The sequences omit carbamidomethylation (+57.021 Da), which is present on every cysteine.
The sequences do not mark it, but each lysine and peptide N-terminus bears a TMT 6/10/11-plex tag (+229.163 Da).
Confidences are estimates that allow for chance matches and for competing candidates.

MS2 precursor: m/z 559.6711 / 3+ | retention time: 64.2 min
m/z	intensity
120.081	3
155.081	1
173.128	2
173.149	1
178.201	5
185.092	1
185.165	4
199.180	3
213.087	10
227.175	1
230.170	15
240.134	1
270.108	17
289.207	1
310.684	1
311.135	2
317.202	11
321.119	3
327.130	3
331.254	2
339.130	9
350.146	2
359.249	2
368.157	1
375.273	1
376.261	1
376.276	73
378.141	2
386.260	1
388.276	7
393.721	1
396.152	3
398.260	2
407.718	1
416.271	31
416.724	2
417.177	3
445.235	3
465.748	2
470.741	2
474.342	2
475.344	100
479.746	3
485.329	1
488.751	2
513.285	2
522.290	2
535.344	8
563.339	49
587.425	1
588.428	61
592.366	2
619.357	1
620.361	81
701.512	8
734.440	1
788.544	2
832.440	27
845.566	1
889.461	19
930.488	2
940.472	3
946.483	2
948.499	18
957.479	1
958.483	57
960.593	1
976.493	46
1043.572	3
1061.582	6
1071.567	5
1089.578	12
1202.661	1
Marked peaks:
376.28 → y1 +K
475.34 → y2 +V
588.43 → y3 +L
701.51 → y4 +L
788.54 → y5 +S
845.57 → y6 +G
960.59 → y7 +D
317.20 → b1 +S
416.27 → b2 +V
563.34 → b3 +F
620.36 → b4 +G
832.44 → b6 +PD
889.46 → b7 +G
976.49 → b8 +S
1089.58 → b9 +L
1202.66 → b10 +L
359.25 → y1-17
386.26 → y5-17^2
398.26 → b2-18
958.48 → b8-18
1071.57 → b9-18
289.21 → a1
388.28 → a2
535.34 → a3
592.37 → a4
948.50 → a8
1061.58 → a9
155.08 → int GP
185.09 → int PD-28
199.18 → int LL-28
213.09 → int PD
227.18 → int LL
270.11 → int GPD
327.13 → int GPDG
417.18 → int FGPD
120.08 → imm. F
230.17 → cleaved tag
Match: SVFGPDGSLLVK (99%)
Mods: only the fixed ones
Monoisotopic mass: 1675.9915 Da
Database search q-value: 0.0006
From protein: Omega-amidase NIT2 (Nit2, Q9JHW2)
Protein's organism: Mus musculus
Measured neutral mass: 1675.991 Da
Specificity: one end was not made by the enzyme
Residues the ladder does not order: none

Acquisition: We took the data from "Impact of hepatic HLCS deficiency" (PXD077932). The analysed material came from Mus musculus. Sample conditions: run type: fraction series; material: liver; genotype: Hlcs floxed; time: 24 h fasted; tmt mix: eGFP-injected control and iCre-injected Hlcs liver knockout; fraction: 11. Proteolysis was carried out with trypsin. The mass spectrometer used was Orbitrap Fusion Lumos, with HCD as the fragmentation method.